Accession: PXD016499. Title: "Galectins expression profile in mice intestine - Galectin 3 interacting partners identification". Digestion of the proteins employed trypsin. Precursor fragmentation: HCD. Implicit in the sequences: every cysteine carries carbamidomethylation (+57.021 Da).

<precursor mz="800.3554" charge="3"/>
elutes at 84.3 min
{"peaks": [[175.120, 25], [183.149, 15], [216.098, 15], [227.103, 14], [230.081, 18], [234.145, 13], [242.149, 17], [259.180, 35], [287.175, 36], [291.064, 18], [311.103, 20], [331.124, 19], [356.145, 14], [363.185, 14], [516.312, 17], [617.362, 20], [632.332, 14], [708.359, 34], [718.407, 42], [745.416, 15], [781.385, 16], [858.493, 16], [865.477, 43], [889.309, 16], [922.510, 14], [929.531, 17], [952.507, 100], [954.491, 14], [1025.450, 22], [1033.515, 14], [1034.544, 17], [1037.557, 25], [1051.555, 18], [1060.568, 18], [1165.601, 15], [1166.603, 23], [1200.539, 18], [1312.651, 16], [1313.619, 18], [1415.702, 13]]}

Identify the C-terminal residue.
It is arginine (R).

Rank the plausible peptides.
YM[+15.9949]YDNWESQDVSFTTLVER
Probability: 0.99

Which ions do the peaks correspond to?
952.507 y8 | 865.477 y7 | 718.407 y6 | 175.120 y1 | 1166.603 y10 | 617.362 y5 | 311.103 b2 | 331.124 int(SQD) | 516.312 y4 | 1034.544 y9-NH3 | 889.309 b6

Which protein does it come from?
Glutamine--fructose-6-phosphate aminotransferase [isomerizing] 1 (Gfpt1, P47856), residues 158 to 176.

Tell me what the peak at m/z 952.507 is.
Identity of m/z 952.507: y8 - the last 8 residues (SFTTLVER), charge 1+.